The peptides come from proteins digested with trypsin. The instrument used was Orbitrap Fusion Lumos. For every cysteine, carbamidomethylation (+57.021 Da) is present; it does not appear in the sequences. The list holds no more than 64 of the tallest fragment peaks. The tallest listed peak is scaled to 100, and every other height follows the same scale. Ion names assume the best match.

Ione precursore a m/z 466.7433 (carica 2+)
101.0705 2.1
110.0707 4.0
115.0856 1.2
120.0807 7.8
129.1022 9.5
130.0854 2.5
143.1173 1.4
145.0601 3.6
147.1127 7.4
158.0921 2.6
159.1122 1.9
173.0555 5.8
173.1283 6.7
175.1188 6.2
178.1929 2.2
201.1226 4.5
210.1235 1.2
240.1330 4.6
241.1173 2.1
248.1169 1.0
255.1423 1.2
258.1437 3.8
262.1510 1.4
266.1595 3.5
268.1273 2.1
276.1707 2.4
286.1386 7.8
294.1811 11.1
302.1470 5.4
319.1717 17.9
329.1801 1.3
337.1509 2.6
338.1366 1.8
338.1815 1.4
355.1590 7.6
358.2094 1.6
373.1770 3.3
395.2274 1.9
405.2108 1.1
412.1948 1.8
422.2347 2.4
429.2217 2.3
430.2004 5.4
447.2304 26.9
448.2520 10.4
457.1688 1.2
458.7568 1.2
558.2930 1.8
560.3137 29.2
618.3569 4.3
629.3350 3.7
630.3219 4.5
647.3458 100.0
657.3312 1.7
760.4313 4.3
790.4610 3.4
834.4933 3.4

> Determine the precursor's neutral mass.
931.472 Da. Working: subtract the proton mass 1.00728 from the m/z, then multiply by 2.

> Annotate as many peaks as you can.
101.0705 Imm-Q, 145.0601 a2, 158.0921 y1-NH3, 173.0555 b2, 173.1283 LS-CO internal, 175.1188 y1, 201.1226 LS internal, 258.1437 a3, 262.1510 y2, 268.1273 b3-H2O, 286.1386 b3, 302.1470 y3-NH3, 319.1717 y3, 329.1801 SLQ internal, 355.1590 b4-H2O, 429.2217 y4-H2O, 430.2004 y4-NH3, 447.2304 y4, 560.3137 y5, 629.3350 y6-H2O, 630.3219 y6-NH3, 647.3458 y6, 760.4313 y7

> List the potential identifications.
DGLSLQGSR [0.99]